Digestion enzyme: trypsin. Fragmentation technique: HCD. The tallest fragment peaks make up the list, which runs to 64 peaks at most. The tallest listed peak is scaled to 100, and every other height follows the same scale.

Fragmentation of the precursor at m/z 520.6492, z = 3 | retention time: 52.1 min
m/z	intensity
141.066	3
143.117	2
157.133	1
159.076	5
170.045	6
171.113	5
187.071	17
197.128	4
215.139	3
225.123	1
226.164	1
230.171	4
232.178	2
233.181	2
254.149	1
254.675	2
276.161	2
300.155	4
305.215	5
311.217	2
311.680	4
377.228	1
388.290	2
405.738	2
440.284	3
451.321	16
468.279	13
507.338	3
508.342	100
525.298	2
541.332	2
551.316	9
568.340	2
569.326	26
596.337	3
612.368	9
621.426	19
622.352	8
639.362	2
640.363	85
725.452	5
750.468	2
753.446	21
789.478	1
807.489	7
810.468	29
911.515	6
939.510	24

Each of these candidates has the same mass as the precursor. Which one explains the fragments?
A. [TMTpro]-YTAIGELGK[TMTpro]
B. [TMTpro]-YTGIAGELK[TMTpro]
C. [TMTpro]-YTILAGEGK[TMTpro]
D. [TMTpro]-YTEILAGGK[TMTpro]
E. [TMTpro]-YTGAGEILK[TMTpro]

Which one? A, [TMTpro]-YTAIGELGK[TMTpro]. Tally of matched b and y ions: 14 for A, 6 for B, 6 for C, 6 for D and 4 for E.

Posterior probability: 99%
Peak annotations: 143.12 int(IG-28); 159.08 int(GE-28); 171.11 int(IG); 187.07 int(GE); 226.16 y(1)(2+); 254.68 y(2)(2+); 300.16 int(IGE); 305.22 tag ion; 311.22 y(3)(2+); 440.28 a(1); 451.32 y(1); 468.28 b(1); 508.34 y(2); 541.33 a(2); 551.32 b(2)-18; 569.33 b(2); 612.37 a(3); 621.43 y(3); 622.35 b(3)-18; 640.36 b(3); 725.45 a(4); 750.47 y(4); 753.45 b(4); 789.48 y(5)-18; 807.49 y(5); 810.47 b(5); 911.52 a(6); 939.51 b(6)